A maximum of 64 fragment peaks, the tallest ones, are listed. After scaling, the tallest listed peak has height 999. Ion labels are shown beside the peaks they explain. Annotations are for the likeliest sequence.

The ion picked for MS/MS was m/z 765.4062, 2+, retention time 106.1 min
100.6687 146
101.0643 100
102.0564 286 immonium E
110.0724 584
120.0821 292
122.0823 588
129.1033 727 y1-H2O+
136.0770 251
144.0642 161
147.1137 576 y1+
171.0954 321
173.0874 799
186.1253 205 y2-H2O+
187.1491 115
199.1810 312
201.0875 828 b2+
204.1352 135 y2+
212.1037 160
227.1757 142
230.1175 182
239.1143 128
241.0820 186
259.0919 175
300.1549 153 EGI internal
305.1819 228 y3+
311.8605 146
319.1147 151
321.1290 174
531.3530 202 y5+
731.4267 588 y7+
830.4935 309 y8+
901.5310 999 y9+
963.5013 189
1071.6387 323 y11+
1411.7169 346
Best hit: AEEEGIAVAEILTGK
Chance of being right: 99%
Mods: none
Formula: C66H112N16O25
Calculated monoisotopic mass: 1528.7985 Da
Share of listed intensity explained: 50%
Cleavages seen: 9 of 14
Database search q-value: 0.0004
Organism: Paramecium tetraurelia
Neutral mass: 1528.798 Da
Order not shown by the fragments: A1-E2, G5-I6, A9-E10

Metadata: The biological material was derived from Paramecium tetraurelia. Cleaved with trypsin. The experiment used Q Exactive as its mass spectrometer.